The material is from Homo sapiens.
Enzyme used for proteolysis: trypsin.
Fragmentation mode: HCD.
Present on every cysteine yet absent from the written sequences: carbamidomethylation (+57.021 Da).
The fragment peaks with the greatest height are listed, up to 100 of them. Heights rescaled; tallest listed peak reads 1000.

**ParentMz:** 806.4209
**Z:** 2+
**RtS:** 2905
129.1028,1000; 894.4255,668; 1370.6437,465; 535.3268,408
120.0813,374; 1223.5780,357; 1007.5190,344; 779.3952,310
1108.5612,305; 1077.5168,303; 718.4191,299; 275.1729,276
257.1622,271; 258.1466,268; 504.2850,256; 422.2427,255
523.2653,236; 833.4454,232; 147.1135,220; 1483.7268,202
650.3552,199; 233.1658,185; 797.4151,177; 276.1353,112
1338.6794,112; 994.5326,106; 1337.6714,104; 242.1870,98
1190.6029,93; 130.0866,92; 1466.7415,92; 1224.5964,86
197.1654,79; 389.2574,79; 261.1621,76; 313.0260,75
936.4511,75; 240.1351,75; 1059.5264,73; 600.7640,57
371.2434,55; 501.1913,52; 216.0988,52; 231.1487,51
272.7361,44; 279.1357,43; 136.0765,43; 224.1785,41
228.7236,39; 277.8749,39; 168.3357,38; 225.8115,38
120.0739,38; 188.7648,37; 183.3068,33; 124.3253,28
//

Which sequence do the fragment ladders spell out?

Precursor m/z 806.4209, charge 2+, neutral mass 1610.827 Da.

y series, read from the C-terminus, starting from water plus a proton (19.018):
y1 147.1135: +128.0957 = K
y2 275.1729: +128.0594 = Q
y3 422.2427: +147.0698 = F
y4 535.3268: +113.0841 = L/I
y5 650.3552: +115.0284 = D
y6 779.3952: +129.0400 = E
y7 894.4255: +115.0303 = tentatively D
y8 1007.5190: +113.0935 = L/I
y9 1108.5612: +101.0422 = T
y10 1223.5780: +115.0168 = D
y11 1370.6437: +147.0657 = F
Final y -> MH+: 241.19 = a mass that would fit K + L/I

b ladder (N-terminus first), start = proton (1.007):
b2 242.1870: +241.1797 = a mass that would fit K + L/I
b3 389.2574: +147.0704 = F
b4 504.2850: +115.0276 = D
b6 718.4191: +214.1341 = a mass that would fit L/I + T
b7 833.4454: +115.0263 = tentatively D
b9 1077.5168: +244.0714 = a mass that would fit D + E, or M(+15.99) + P
b10 1190.6029: +113.0861 = L/I
b11 1337.6714: +147.0685 = F
MH+ less water exceeds the last b ion by 256.15, corresponding to a mass that would fit K + Q

What the steps support is (241.1797 Da)FDTL(115.0263 Da)EDLFQK; they leave the rest open. I and L are not distinguished.

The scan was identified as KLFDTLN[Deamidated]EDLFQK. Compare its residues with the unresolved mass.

The gap of 241.1797 is KL, calculated 241.179.
The gap of 115.0263 is N[Deamidated], calculated 115.027.
Total: 1610.819 Da calculated, 1610.827 Da from the precursor.

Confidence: very strong, 99%
Interpreted peaks: 129.1028: y1-H2O+, 894.4255: y7+, 1370.6437: y11+, 535.3268: y4+, 120.0813: imm F, 1223.5780: y10+, 1007.5190: y8+, 779.3952: y6+, 1108.5612: y9+, 1077.5168: b9+, 718.4191: b6+, 275.1729: y2+, 257.1622: y2-H2O+, 258.1466: y2-NH3+, 504.2850: b4+, 422.2427: y3+, 833.4454: b7+, 147.1135: y1+, 650.3552: y5+, 233.1658: internal LF-CO, 797.4151: precursor-H2O++, 276.1353: internal FQ, 1338.6794: b11+ iso1, 1337.6714: b11+, 242.1870: b2+, 1190.6029: b10+, 130.0866: y1-NH3+, 389.2574: b3+, 261.1621: internal LF, 371.2434: b3-H2O+, 224.1785: b2-H2O+